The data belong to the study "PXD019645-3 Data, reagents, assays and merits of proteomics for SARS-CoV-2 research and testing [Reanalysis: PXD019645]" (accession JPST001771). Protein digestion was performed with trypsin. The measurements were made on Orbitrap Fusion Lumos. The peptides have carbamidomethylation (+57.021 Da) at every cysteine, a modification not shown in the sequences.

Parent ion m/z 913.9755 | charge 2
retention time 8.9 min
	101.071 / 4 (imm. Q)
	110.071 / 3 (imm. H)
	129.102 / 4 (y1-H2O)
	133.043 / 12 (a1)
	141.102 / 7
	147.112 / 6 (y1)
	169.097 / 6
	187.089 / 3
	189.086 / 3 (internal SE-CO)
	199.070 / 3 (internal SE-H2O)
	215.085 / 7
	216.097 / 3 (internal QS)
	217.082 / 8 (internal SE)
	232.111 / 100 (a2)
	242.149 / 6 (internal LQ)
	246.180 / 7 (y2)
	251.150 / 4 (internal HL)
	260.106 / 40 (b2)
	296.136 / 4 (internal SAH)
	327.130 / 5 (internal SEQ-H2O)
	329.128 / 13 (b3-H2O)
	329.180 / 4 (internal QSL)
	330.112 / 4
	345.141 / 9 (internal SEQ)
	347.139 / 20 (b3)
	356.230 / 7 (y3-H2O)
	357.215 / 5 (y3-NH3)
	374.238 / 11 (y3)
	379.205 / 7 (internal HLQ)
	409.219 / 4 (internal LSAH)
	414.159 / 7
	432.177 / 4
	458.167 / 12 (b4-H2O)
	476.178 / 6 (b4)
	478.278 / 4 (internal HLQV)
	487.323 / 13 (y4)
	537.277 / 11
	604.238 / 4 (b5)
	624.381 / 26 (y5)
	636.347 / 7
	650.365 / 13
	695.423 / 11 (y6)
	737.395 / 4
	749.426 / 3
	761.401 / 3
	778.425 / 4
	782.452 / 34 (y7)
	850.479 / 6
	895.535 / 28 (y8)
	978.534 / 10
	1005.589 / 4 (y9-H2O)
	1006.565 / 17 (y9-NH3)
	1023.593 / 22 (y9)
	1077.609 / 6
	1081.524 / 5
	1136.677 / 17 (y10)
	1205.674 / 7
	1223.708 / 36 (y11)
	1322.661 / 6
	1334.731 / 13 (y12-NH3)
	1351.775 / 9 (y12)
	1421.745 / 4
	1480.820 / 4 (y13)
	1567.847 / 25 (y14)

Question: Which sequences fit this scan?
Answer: CVSEQSLQLSAHLQVK 99%